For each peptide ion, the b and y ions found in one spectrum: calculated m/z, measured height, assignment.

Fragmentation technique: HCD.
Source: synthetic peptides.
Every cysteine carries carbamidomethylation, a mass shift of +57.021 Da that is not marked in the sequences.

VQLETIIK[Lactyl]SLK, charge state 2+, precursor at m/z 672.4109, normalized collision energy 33
{"mz": 147.113, "int": 13} = y1
{"mz": 228.134, "int": 96} = b2
{"mz": 260.197, "int": 5} = y2
{"mz": 341.218, "int": 15} = b3
{"mz": 347.229, "int": 20} = y3
{"mz": 470.261, "int": 2} = b4
{"mz": 547.345, "int": 31} = y4
{"mz": 660.429, "int": 32} = y5
{"mz": 773.513, "int": 16} = y6
{"mz": 874.561, "int": 42} = y7
{"mz": 1003.603, "int": 49} = y8
{"mz": 1116.688, "int": 100} = y9
{"mz": 1244.746, "int": 3} = y10

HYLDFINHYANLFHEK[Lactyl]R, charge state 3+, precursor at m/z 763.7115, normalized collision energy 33
{"mz": 175.119, "int": 37} = y1
{"mz": 265.124, "int": 15} = b4++
{"mz": 301.130, "int": 94} = b2
{"mz": 375.235, "int": 42} = y2
{"mz": 504.278, "int": 17} = y3
{"mz": 520.751, "int": 33} = b8++
{"mz": 529.241, "int": 18} = b4
{"mz": 602.283, "int": 9} = b9++
{"mz": 625.320, "int": 8} = y9++
{"mz": 637.801, "int": 10} = b10++
{"mz": 641.337, "int": 32} = y4
{"mz": 676.309, "int": 20} = b5
{"mz": 693.849, "int": 14} = y10++
{"mz": 694.823, "int": 6} = b11++
{"mz": 750.871, "int": 9} = y11++
{"mz": 751.365, "int": 14} = b12++
{"mz": 788.405, "int": 49} = y5
{"mz": 789.393, "int": 47} = b6
{"mz": 880.947, "int": 14} = y13++
{"mz": 901.489, "int": 23} = y6
{"mz": 903.436, "int": 60} = b7
{"mz": 938.460, "int": 17} = y14++
{"mz": 995.003, "int": 27} = y15++
{"mz": 1015.532, "int": 45} = y7
{"mz": 1076.534, "int": 31} = y16++
{"mz": 1086.569, "int": 100} = y8
{"mz": 1249.632, "int": 53} = y9
{"mz": 1386.691, "int": 15} = y10
{"mz": 1500.734, "int": 11} = y11
{"mz": 1501.722, "int": 8} = b12

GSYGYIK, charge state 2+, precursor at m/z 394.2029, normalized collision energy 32
{"mz": 145.061, "int": 38} = b2
{"mz": 147.113, "int": 56} = y1
{"mz": 260.197, "int": 31} = y2
{"mz": 308.124, "int": 4} = b3
{"mz": 322.176, "int": 15} = y5++
{"mz": 365.146, "int": 1} = b4
{"mz": 365.692, "int": 3} = y6++
{"mz": 423.260, "int": 14} = y3
{"mz": 480.282, "int": 100} = y4
{"mz": 528.209, "int": 3} = b5
{"mz": 641.293, "int": 2} = b6
{"mz": 643.345, "int": 77} = y5
{"mz": 730.377, "int": 1} = y6

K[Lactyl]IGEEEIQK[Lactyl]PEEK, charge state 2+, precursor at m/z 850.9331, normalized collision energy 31
{"mz": 147.113, "int": 36} = y1
{"mz": 276.155, "int": 73} = y2
{"mz": 314.207, "int": 45} = b2
{"mz": 371.229, "int": 15} = b3
{"mz": 405.198, "int": 2} = y3
{"mz": 472.258, "int": 4} = y7++
{"mz": 500.271, "int": 10} = b4
{"mz": 502.251, "int": 100} = y4
{"mz": 601.301, "int": 2} = y9++
{"mz": 629.314, "int": 3} = b5
{"mz": 702.367, "int": 24} = y5
{"mz": 750.875, "int": 1} = y12++
{"mz": 758.357, "int": 8} = b6
{"mz": 830.425, "int": 12} = y6
{"mz": 871.441, "int": 3} = b7
{"mz": 943.509, "int": 10} = y7
{"mz": 999.499, "int": 3} = b8
{"mz": 1072.552, "int": 15} = y8
{"mz": 1199.615, "int": 1} = b9
{"mz": 1201.595, "int": 13} = y9
{"mz": 1330.637, "int": 1} = y10
{"mz": 1387.659, "int": 47} = y11
{"mz": 1500.743, "int": 6} = y12
{"mz": 1554.753, "int": 1} = b12

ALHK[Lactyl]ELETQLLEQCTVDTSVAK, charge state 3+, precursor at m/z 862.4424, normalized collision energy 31
{"mz": 147.113, "int": 54} = y1
{"mz": 159.113, "int": 4} = y3++
{"mz": 218.150, "int": 61} = y2
{"mz": 317.218, "int": 10} = y3
{"mz": 322.187, "int": 13} = b3
{"mz": 360.200, "int": 4} = y7++
{"mz": 404.250, "int": 56} = y4
{"mz": 410.724, "int": 2} = y8++
{"mz": 447.240, "int": 12} = b7++
{"mz": 490.740, "int": 4} = y9++
{"mz": 497.764, "int": 47} = b8++
{"mz": 505.298, "int": 76} = y5
{"mz": 522.303, "int": 20} = b4
{"mz": 561.793, "int": 79} = b9++
{"mz": 618.335, "int": 36} = b10++
{"mz": 620.325, "int": 67} = y6
{"mz": 651.346, "int": 37} = b5
{"mz": 674.877, "int": 3} = b11++
{"mz": 719.393, "int": 49} = y7
{"mz": 764.430, "int": 22} = b6
{"mz": 796.403, "int": 2} = y14++
{"mz": 820.441, "int": 49} = y8
{"mz": 893.473, "int": 100} = b7
{"mz": 967.991, "int": 5} = y17++
{"mz": 994.520, "int": 24} = b8
{"mz": 1032.512, "int": 4} = y18++
{"mz": 1122.579, "int": 69} = b9
{"mz": 1135.054, "int": 46} = b19++
{"mz": 1235.663, "int": 19} = b10
{"mz": 1348.747, "int": 13} = b11